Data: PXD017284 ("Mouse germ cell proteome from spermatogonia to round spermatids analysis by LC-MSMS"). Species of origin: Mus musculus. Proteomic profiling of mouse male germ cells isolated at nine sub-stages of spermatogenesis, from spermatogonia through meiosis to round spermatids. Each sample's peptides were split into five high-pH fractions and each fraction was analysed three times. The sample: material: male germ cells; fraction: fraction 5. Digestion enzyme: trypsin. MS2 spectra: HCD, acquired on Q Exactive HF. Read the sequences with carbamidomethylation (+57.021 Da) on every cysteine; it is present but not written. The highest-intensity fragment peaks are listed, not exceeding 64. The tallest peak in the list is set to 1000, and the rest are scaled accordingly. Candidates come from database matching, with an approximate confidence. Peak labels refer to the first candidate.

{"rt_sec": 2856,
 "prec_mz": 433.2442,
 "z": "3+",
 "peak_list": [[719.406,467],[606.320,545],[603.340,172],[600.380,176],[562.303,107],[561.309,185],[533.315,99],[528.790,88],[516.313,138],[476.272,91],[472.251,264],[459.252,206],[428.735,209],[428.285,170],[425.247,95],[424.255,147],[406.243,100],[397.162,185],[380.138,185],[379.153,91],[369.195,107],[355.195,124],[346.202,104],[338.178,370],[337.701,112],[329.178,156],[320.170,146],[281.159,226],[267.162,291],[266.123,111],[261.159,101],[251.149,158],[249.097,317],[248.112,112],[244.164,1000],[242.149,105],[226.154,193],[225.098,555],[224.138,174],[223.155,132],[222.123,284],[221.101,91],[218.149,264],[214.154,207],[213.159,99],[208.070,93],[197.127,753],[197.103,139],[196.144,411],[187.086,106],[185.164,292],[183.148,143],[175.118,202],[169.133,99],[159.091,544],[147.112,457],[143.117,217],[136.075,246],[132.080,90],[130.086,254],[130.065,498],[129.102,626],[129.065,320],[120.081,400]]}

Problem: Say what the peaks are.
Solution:
120.081 → F immonium
129.102 → y1-H2O
130.086 → y1-NH3
147.112 → y1
214.154 → a2
224.138 → b2-H2O
226.154 → y2-H2O
242.149 → b2
244.164 → y2
281.159 → b5-H2O^2
320.170 → int(ISH-H2O)
337.701 → b6-H2O^2
338.178 → int(ISH)
355.195 → y3-NH3
424.255 → b4-H2O
428.735 → y7^2
459.252 → y4
472.251 → y8^2
528.790 → y9^2
561.309 → b5-H2O
606.320 → y5
719.406 → y6

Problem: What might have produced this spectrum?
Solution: QIISHLFSQPK
Confidence: high, 99%

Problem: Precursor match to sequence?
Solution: Expected m/z 433.2470; deviation -6.3 ppm.